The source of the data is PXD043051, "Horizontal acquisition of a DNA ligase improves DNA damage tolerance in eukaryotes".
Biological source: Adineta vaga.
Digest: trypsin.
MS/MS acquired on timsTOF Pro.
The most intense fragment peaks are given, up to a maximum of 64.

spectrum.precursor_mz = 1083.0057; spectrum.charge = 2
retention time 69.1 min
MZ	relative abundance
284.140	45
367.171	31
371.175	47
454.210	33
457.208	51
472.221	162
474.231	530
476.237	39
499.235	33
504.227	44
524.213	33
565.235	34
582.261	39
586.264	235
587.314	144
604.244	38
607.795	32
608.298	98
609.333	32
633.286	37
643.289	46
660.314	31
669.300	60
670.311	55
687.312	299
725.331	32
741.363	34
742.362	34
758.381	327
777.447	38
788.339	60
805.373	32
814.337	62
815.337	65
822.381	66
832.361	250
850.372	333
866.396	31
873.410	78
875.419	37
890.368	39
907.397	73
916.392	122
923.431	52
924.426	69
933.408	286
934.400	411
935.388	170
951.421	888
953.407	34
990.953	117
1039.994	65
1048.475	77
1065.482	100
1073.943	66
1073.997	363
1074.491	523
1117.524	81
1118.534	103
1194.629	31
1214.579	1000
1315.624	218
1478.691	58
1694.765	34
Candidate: SPWTNTYTPPFDGNLPSDR
Est. probability: 99%
Runners-up: none
Theoretical neutral mass: 2163.9861 Da
Matched intensity: 79%
Bond coverage: 12 of 18
Measured neutral mass: 2163.997 Da
Order not fixed by the main ion series: S1-P2, P10-F11, G13-N14, P16-R19
Ions assigned: 474.231 y4, 587.314 y5, 758.381 y7, 873.410 y8, 1117.524 y10, 1214.579 y11, 607.795 y11^2, 1315.624 y12, 1478.691 y13, 990.953 y17^2, 371.175 b3, 472.221 b4, 586.264 b5, 687.312 b6, 850.372 b7, 951.421 b8, 1048.475 b9, 457.208 y4-NH3, 741.363 y7-NH3, 454.210 b4-H2O, 669.300 b6-H2O, 832.361 b7-H2O, 933.408 b8-H2O, 934.400 b8-NH3, 822.381 a7, 923.431 a8, 1073.997 parent-H2O^2, 1074.491 parent-NH3^2, 284.140 internal PW, 1118.534 y10 M+1